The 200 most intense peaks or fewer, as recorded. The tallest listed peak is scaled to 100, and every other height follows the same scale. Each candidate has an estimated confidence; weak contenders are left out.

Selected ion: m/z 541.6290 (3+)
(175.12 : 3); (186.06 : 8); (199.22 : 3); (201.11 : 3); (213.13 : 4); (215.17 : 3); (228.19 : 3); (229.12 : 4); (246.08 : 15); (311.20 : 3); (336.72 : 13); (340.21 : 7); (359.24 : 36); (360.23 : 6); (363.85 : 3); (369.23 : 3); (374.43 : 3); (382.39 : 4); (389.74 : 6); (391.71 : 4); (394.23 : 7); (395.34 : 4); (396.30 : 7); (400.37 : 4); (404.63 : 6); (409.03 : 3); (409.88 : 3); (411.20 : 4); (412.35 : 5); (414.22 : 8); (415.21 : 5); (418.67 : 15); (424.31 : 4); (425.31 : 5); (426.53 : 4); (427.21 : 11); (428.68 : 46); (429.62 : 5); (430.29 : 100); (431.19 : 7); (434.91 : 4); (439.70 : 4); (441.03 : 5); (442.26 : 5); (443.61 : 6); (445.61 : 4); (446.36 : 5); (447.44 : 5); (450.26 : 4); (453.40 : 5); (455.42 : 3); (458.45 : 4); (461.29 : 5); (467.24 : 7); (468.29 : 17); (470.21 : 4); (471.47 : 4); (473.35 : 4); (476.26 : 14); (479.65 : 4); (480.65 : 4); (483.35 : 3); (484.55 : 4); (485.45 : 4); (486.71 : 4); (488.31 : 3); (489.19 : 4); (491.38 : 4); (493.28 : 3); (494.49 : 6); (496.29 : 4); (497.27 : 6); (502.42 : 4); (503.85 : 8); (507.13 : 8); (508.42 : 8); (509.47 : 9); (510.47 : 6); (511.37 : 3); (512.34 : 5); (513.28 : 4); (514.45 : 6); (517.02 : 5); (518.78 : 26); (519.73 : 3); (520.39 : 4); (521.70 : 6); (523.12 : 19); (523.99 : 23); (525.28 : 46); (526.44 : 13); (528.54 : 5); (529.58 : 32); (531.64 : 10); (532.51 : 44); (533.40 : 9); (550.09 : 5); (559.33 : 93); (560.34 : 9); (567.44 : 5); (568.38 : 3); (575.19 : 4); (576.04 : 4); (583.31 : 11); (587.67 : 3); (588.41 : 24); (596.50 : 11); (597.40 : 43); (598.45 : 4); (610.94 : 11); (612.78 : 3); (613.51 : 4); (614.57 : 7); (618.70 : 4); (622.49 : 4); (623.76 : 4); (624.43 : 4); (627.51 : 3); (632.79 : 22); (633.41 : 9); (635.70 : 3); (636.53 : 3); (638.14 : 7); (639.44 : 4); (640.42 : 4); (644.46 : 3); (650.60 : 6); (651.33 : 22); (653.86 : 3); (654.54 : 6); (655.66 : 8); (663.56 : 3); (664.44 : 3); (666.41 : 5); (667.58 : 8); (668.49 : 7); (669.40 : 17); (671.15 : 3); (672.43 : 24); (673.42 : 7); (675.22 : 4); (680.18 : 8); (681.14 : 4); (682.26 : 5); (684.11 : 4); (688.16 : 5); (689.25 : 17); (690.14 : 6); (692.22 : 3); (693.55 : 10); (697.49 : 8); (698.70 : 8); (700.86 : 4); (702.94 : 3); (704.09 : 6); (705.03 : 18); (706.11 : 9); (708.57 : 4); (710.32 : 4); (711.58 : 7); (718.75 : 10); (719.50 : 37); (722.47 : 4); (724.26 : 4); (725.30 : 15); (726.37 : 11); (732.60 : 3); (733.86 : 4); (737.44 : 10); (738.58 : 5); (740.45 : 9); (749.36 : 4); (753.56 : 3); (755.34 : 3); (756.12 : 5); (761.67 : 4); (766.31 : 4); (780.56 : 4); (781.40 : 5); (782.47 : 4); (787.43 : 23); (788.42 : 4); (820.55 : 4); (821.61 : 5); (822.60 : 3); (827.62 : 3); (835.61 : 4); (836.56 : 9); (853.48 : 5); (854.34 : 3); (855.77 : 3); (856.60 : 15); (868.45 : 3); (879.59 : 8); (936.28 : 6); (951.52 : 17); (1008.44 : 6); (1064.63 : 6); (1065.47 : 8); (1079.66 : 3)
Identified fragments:
- y1, 175.12
- y2, 246.08
- y3, 359.24
- y4, 430.29
- y5, 559.33
- y6, 672.43
- y6²⁺, 336.72
- y7, 787.43
- y13²⁺, 719.50
- b4, 396.30
- b5, 525.28
- b7, 737.44
- b8, 836.56
- b8²⁺, 418.67
- b9, 951.52
- b9²⁺, 476.26
- b10, 1064.63
- b10²⁺, 532.51
- b11²⁺, 597.40
- b12²⁺, 632.79
- b13²⁺, 689.25
- b10-H2O²⁺, 523.99
- b11-H2O²⁺, 588.41
- y3 M+1, 360.23
- y4 M+1, 431.19
- b5 M+1, 526.44
- y5 M+1, 560.34
- y6 M+1, 673.42
- b7 M+1, 738.58
- y7 M+1, 788.42
Interpretation: GKPLEPDVDLEAIAR
Probability correct: 0.99
Formula: C71H119N19O24 | Calculated monoisotopic mass: 1621.8675 Da | Bonds covered: 11 of 14 | Neutral mass: 1621.865 Da | Order not fixed by the main ion series: G1-K2, P3-L4, P6-D7

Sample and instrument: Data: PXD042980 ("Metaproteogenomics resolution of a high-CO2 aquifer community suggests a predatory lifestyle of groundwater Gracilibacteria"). Sample conditions: organism: groundwater microbial community; material: filtered groundwater biomass; setting: high-CO2 cold-water geyser groundwater; extract: SDS protein extract, in-gel tryptic digest. The protease used was trypsin. For these measurements the instrument was LTQ Orbitrap Elite and fragmentation was done by CID. Low-resolution MS/MS; allow 0.5 m/z on fragment masses.